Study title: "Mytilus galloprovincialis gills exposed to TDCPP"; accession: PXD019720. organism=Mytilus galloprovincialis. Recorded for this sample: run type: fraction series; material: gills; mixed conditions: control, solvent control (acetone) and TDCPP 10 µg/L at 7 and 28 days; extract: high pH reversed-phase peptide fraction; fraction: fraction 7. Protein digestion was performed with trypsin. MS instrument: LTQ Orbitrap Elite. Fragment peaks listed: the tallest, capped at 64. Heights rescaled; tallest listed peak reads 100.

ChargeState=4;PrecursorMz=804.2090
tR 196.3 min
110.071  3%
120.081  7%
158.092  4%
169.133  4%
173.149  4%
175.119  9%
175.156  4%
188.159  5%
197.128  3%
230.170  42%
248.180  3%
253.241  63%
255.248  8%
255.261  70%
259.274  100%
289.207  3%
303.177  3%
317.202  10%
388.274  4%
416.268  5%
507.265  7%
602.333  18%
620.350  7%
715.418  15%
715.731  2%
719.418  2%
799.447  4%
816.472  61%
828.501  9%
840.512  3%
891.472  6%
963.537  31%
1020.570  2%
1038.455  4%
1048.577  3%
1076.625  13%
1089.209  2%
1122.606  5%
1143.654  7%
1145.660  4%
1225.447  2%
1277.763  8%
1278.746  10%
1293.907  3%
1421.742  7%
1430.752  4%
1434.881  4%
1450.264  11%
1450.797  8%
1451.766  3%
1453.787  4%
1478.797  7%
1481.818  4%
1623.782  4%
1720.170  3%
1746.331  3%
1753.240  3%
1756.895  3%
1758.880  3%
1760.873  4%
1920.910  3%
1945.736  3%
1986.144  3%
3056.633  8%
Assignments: y(1)+ (175.119); y(3)+ (303.177); y(5)+ (507.265); y(6)+ (620.350); y(7)+ (719.418); y(8)+ (816.472); y(9)+ (963.537); y(10)+ (1076.625); b(1)+ (317.202); b(2)+ (416.268); b(4)+ (602.333); b(5)+ (715.418); b(6)+ (828.501); y(1)-NH3+ (158.092); y(8)-NH3+ (799.447); a(1)+ (289.207); a(2)+ (388.274); imm. F (120.081); whole tag (230.170)
Leading candidate: [TMT6plex]-SVGEIIK[TMT6plex]DYDSDK[TMT6plex]LFPVLGFGAR, probability 0.99
Modifications: a TMT 6/10/11-plex tag on the N-terminus, a TMT 6/10/11-plex tag on K7 and a TMT 6/10/11-plex tag on K13
Monoisotopic mass: 3212.8054 Da
Explained intensity: 38%
Cleavages seen: 13 of 22
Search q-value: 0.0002
Neutral mass: 3212.807 Da